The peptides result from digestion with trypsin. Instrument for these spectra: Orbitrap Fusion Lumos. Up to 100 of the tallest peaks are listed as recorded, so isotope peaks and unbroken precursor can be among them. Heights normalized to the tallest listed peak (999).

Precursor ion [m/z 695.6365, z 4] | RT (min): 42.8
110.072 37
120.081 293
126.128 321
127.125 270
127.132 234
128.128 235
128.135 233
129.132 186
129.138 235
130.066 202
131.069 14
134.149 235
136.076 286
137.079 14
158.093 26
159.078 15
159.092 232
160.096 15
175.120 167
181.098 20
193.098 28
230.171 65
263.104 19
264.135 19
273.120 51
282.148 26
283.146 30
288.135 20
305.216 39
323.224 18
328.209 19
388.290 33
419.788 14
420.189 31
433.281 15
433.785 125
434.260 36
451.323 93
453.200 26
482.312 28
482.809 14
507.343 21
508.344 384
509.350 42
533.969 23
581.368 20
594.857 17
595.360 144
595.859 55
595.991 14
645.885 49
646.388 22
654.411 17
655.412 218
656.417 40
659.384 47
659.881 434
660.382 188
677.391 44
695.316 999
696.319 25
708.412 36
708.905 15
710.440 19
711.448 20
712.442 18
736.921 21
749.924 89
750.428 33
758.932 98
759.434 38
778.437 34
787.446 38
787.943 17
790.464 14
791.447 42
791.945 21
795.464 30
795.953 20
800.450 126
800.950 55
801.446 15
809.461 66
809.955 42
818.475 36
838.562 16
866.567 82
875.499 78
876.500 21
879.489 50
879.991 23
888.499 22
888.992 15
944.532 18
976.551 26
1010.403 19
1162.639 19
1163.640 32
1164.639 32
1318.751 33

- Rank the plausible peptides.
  {"[TMTpro]-EK[TMTpro]PPEEPTTWTGYFGK[TMTpro]": "99%"}

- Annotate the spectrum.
  451.32 y1, 508.34 y2, 655.41 y3, 328.21 y3²⁺, 818.48 y4, 875.50 y5, 976.55 y6, 1162.64 y7, 434.26 b1, 866.57 b2, 433.79 b2²⁺, 482.31 b3²⁺, 595.36 b5²⁺, 1318.75 b6, 659.88 b6²⁺, 708.41 b7²⁺, 758.93 b8²⁺, 809.46 b9²⁺, 1164.64 y15-H2O²⁺, 749.92 b8-H2O²⁺, 800.45 b9-H2O²⁺, 838.56 a2, 159.08 int(TG), 288.14 int(TW), 453.20 int(PPEE), 120.08 imm(F), 136.08 imm(Y), 159.09 imm(W), 305.22 whole tag, 126.13 reporter ion, 127.13 reporter ion, 127.13 reporter ion, 128.13 reporter ion, 128.14 reporter ion, 129.13 reporter ion, 129.14 reporter ion, 134.15 reporter ion, 137.08 imm(Y) M+1, 160.10 imm(W) M+1, 482.81 b3²⁺ M+1, 509.35 y2 M+1, 595.86 b5²⁺ M+1, 656.42 y3 M+1, 660.38 b6²⁺ M+1, 750.43 b8-H2O²⁺ M+1, 759.43 b8²⁺ M+1, 800.95 b9-H2O²⁺ M+1, 801.45 b9-H2O²⁺ M+2, 809.96 b9²⁺ M+1, 876.50 y5 M+1

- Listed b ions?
  b1, b2, b3, b5, b6, b7, b8 and b9.

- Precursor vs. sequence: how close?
  +4.3 ppm, based on a calculated m/z of 695.6335.